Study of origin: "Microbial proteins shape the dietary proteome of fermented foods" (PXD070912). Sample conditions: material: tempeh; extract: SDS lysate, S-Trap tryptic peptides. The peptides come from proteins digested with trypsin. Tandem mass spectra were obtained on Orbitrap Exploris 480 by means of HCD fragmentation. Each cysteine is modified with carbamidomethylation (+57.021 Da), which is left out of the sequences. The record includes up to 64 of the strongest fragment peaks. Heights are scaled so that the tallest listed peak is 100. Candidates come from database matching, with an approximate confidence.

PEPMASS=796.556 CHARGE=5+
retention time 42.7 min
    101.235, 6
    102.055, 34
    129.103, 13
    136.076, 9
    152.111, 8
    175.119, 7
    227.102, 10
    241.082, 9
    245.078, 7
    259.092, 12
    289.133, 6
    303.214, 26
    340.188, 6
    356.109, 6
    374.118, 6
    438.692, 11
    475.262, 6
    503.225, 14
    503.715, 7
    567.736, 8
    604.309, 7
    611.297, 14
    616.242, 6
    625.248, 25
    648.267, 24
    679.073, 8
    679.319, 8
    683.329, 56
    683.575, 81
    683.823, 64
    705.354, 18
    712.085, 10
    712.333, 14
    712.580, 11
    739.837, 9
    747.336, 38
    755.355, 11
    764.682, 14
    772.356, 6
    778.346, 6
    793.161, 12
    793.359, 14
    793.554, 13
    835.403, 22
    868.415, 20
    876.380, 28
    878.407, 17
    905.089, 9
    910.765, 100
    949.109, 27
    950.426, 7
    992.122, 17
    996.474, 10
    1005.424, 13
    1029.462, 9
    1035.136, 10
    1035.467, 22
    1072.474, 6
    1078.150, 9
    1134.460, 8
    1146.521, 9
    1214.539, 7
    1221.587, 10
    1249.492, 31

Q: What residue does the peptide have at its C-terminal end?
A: The residue is arginine (R).

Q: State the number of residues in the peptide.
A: 32 residues long.

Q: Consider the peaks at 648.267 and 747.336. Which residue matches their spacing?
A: The residue mass of valine (V) is 99.068, which matches the gap of 99.069.

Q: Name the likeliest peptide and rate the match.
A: CKETEVEEEDPELVTCKHQCQQPQQYTEGDKR - 0.99

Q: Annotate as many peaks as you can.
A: immonium E = 102.055 | immonium Y = 136.076 | y2++ = 152.111 | y1 = 175.119 | PE internal = 227.102 | EE-H2O internal = 241.082 | ED internal = 245.078 | EE internal = 259.092 | b2 = 289.133 | y2 = 303.214 | PEL internal = 340.188 | EED-H2O internal = 356.109 | EED internal = 374.118 | b7++ = 438.692 | y4 = 475.262 | b9++ = 567.736 | y5 = 604.309 | y10++ = 611.297 | b10-H2O++ = 616.242 | b10++ = 625.248 | b5 = 648.267 | y6 = 705.354 | b6 = 747.336 | y18+++ = 764.682 | p-NH3^5 = 793.161 | p-NH3^5 M+1 = 793.359 | p-NH3^5 M+2 = 793.554 | y20+++ = 835.403 | y7 = 868.415 | b7 = 876.380 | y21+++ = 878.407 | y22+++ = 910.765 | y23+++ = 949.109 | y24+++ = 992.122 | y8 = 996.474 | b8 = 1005.424 | y25+++ = 1035.136 | y25+++ M+1 = 1035.467 | y26+++ = 1078.150 | b9 = 1134.460 | y18++ = 1146.521 | y10 = 1221.587 | b10 = 1249.492

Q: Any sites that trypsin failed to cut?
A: Cleavage did not occur after K2, K17 and K31; the total is 3.